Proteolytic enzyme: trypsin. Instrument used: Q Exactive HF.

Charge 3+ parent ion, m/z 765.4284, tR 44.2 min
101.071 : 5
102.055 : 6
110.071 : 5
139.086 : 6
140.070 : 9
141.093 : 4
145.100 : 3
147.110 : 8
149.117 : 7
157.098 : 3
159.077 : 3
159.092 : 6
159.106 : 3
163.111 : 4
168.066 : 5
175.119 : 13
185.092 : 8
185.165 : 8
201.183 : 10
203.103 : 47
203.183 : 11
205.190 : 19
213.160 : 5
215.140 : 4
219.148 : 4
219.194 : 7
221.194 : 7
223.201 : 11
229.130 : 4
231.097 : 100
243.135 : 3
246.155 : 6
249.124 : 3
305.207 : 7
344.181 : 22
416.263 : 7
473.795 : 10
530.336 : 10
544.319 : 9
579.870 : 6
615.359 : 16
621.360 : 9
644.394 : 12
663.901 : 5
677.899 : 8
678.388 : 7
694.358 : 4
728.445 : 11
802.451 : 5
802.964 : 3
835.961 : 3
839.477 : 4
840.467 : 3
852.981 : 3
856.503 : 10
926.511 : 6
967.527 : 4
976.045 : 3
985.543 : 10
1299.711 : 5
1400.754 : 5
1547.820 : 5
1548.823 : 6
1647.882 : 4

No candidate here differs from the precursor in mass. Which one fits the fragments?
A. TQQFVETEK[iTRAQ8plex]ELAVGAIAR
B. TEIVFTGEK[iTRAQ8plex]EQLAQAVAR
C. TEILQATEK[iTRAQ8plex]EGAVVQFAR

Final answer: B, TEIVFTGEK[iTRAQ8plex]EQLAQAVAR.

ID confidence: 99%
Annotation: {"101.07": "Imm-Q", "102.06": "Imm-E", "159.08": "internal TG", "175.12": "y(1)", "185.17": "internal IV-28", "203.10": "a(2)", "213.16": "internal IV", "215.14": "internal EI-28", "229.13": "y(2)-17", "231.10": "b(2)", "243.14": "internal EI", "246.16": "y(2)", "249.12": "internal FT", "344.18": "b(3)", "416.26": "y(4)", "544.32": "y(5)", "615.36": "y(6)", "728.45": "y(7)", "802.45": "y(12)(2+)", "839.48": "y(8)-17", "840.47": "b(12)(2+)", "852.98": "y(13)(2+)", "856.50": "y(8)", "926.51": "y(14)(2+)", "967.53": "y(9)-18", "976.05": "y(15)(2+)", "985.54": "y(9)", "1548.82": "b(11)-18"}